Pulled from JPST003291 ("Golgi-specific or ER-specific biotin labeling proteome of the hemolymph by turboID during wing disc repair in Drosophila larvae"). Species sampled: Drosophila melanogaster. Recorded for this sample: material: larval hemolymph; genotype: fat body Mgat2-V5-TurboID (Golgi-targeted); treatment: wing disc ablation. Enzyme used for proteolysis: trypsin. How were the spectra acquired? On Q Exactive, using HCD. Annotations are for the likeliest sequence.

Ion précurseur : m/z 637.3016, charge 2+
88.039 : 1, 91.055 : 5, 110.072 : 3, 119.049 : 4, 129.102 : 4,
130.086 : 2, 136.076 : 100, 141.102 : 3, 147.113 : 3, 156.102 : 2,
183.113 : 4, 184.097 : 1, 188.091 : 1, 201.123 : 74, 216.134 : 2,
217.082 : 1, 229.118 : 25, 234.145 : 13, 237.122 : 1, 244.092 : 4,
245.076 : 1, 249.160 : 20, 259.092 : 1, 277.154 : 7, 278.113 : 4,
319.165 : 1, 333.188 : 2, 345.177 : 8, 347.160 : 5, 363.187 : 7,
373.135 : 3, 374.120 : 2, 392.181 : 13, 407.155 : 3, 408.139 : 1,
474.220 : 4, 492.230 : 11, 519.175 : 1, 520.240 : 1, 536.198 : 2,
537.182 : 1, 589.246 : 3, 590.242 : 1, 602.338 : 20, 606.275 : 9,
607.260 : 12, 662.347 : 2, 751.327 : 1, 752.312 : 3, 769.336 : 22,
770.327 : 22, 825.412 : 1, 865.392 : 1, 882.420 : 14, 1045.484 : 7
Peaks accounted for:
ion	m/z
y1 +K	147.113
y2 +S	234.145
y3 +E	363.187
y4 +E	492.230
y5 +N	606.275
y6 +Y	769.336
y7 +L	882.420
y8 +Y	1045.484
b2 +DL	229.118
b3 +Y	392.181
y1-18	129.102
y1-17	130.086
y2-18	216.134
y3-18	345.177
y4-18	474.220
y5-17	589.246
y6-18	751.327
y6-17	752.312
y7-17	865.392
a1	88.039
a2	201.123
internal-ES	217.082
internal-NE	244.092
internal-LY-28	249.160
internal-EE	259.092
internal-LY	277.154
internal-YN	278.113
internal-NEE	373.135
internal-YNE	407.155
internal-LYNE	520.240
internal-YNEE	536.198
immonium Y	136.076
ID: DLYLYNEESK
Certainty: 99%
PTMs: none | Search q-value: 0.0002 | Protein: Larval serum protein 1 alpha chain (Lsp1alpha, P11995) | Measured neutral mass: 1272.589 Da